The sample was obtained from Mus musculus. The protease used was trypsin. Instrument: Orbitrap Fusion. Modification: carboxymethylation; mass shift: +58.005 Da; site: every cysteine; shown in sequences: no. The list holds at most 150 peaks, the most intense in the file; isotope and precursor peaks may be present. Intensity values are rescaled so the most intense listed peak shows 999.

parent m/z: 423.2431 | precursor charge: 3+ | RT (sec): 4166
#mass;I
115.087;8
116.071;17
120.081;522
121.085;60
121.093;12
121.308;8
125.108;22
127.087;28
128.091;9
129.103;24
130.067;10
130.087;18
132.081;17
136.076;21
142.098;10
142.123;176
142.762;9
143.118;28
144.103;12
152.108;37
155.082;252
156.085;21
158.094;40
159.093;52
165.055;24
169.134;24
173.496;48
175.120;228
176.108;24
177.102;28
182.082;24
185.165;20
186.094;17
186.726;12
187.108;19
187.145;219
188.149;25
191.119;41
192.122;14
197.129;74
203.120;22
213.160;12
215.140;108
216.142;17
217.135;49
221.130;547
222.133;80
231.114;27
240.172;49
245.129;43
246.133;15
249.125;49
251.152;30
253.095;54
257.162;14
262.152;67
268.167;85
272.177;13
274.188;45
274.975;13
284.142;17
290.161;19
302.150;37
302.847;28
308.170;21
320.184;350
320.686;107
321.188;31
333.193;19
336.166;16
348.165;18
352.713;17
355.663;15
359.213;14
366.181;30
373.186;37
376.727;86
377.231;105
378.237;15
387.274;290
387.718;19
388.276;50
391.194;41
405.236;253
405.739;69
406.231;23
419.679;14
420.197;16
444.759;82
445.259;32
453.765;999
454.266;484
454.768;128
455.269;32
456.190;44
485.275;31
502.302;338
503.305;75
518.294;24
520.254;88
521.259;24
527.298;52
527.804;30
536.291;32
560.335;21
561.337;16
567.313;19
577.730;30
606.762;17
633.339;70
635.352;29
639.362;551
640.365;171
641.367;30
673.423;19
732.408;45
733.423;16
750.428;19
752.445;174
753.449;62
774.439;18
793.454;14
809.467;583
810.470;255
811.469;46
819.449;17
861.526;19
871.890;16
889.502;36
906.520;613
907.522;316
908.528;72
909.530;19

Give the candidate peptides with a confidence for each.
ITFPGLHDLVR
Confidence: 99%

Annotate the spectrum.
175.120	y1
274.188	y2
387.274	y3
502.302	y4
639.362	y5
320.184	y5++
752.445	y6
376.727	y6++
809.467	y7
405.236	y7++
906.520	y8
453.765	y8++
302.847	y8+++
527.298	y9++
215.140	b2
158.094	y1-NH3
257.162	y2-NH3
485.275	y4-NH3
889.502	y8-NH3
444.759	y8-H2O++
518.294	y9-H2O++
197.129	b2-H2O
187.145	a2
127.087	int. PG-CO
155.082	int. PG
185.165	int. LV-CO
213.160	int. LV
217.135	int. FP-CO
221.130	int. TF-CO
231.114	int. TF-H2O
245.129	int. FP
249.125	int. TF
251.152	int. LH
253.095	int. HD
268.167	int. PGL
302.150	int. FPG
366.181	int. LHD
520.254	int. PGLHD
633.339	int. PGLHDL
120.081	immonium F
121.085	immonium F 13C
156.085	int. PG 13C
188.149	a2 13C
216.142	b2 13C
222.133	int. TF-CO 13C
246.133	int. FP 13C
320.686	y5++ 13C
321.188	y5++ 13C2
388.276	y3 13C
405.739	y7++ 13C
445.259	y8-H2O++ 13C
454.266	y8++ 13C
454.768	y8++ 13C2
455.269	y8++ 13C3
503.305	y4 13C
521.259	int. PGLHD 13C
527.804	y9++ 13C
640.365	y5 13C
641.367	y5 13C2
753.449	y6 13C
810.470	y7 13C
811.469	y7 13C2
907.522	y8 13C
908.528	y8 13C2
909.530	y8 13C3